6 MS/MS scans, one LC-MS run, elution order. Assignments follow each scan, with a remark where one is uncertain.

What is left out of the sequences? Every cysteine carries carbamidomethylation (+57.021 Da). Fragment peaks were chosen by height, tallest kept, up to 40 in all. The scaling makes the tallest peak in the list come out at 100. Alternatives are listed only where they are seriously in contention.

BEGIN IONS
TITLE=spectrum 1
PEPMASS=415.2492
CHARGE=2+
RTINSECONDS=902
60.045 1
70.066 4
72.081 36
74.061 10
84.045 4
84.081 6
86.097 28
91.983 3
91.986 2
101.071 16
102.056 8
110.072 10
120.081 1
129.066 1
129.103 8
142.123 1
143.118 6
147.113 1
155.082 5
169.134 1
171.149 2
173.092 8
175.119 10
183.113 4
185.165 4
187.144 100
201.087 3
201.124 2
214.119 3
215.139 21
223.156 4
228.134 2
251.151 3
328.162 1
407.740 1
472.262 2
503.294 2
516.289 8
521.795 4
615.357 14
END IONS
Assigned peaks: none
Possible peptides: no reliable match

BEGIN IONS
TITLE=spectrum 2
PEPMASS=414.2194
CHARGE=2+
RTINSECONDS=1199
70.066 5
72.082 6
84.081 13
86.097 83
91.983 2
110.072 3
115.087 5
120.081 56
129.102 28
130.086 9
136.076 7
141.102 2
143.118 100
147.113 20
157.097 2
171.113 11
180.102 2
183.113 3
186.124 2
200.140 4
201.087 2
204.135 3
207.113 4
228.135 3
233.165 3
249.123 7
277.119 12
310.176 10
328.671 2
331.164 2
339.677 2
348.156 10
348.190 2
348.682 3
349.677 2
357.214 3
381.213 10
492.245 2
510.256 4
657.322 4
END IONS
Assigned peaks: imm K-NH3 at 84.08; imm L/I at 86.10; imm F at 120.08; y1-H2O at 129.10; y1-NH3 at 130.09; imm Y at 136.08; a2 at 143.12; y1 at 147.11; b2 at 171.11; EA internal at 201.09; FE-CO internal at 249.12; FE internal at 277.12; y2 at 310.18; FEA internal at 348.16; y3 at 381.21; y4-H2O at 492.25; y4 at 510.26; y5 at 657.32
Possible peptides:
1. GLFEAYK: 90%

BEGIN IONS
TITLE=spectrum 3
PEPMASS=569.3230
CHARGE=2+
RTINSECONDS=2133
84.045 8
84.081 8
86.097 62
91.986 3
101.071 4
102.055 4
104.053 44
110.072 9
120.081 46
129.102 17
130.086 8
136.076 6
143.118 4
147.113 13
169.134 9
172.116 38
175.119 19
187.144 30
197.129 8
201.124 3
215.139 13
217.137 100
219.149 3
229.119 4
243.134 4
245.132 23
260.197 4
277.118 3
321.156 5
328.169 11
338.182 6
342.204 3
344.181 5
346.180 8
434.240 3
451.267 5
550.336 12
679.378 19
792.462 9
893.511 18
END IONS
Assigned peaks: none
Possible peptides: no confident match

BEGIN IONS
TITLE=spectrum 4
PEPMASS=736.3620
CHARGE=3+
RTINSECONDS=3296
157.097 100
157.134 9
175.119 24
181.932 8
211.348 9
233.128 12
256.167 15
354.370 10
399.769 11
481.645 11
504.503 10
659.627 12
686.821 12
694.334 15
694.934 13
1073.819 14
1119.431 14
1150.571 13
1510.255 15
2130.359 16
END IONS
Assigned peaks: none
Possible peptides: not identified

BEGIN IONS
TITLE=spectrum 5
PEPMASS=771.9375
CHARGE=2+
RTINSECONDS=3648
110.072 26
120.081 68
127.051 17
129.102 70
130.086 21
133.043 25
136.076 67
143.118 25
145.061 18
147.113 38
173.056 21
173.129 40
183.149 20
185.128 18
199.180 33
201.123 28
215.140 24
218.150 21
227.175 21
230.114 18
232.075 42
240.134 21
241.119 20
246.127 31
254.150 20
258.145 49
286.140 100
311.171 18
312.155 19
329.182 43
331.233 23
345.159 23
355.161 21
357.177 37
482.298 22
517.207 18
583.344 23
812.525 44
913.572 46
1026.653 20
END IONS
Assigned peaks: none
Possible peptides: no confident match

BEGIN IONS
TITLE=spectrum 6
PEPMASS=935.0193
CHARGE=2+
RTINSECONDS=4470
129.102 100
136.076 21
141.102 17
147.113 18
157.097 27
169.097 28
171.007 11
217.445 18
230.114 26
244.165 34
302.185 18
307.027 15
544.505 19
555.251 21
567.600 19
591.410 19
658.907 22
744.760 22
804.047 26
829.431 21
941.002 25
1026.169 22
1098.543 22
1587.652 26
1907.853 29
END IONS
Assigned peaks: none
Possible peptides: no peptide assigned

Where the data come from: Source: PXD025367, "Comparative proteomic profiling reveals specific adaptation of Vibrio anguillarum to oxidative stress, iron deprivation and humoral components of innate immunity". The biological material was derived from Vibrio anguillarum. The digestion used trypsin. The instrument was Q Exactive, and the fragmentation method was HCD.